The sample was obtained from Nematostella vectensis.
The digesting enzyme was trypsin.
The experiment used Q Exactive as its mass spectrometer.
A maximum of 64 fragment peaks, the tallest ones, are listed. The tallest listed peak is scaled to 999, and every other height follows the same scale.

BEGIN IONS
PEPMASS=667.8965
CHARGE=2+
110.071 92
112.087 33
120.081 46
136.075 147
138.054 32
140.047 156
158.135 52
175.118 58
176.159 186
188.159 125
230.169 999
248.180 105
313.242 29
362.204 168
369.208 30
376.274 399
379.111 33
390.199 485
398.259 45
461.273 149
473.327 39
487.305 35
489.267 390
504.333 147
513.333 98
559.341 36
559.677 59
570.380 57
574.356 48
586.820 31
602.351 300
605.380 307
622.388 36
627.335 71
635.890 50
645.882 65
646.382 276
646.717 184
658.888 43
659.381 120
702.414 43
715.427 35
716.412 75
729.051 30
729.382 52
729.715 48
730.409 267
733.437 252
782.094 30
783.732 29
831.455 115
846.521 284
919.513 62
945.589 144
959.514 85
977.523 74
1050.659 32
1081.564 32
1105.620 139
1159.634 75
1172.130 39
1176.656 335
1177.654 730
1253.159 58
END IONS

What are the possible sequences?
1) (+229.16)-C(+57.02)VIQTQK(+229.16)	near certain, 99%

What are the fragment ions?
230.169 -> tag ion; 362.204 -> a1+; 376.274 -> y1+; 390.199 -> b1+; 461.273 -> a2+; 487.305 -> y2-NH3+; 489.267 -> b2+; 504.333 -> y2+; 574.356 -> a3+; 602.351 -> b3+; 605.380 -> y3+; 658.888 -> parent-H2O++; 659.381 -> parent-NH3++; 702.414 -> a4+; 715.427 -> y4-H2O+; 716.412 -> y4-NH3+; 730.409 -> b4+; 733.437 -> y4+; 831.455 -> b5+; 846.521 -> y5+; 945.589 -> y6+; 959.514 -> b6+

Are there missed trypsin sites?
None.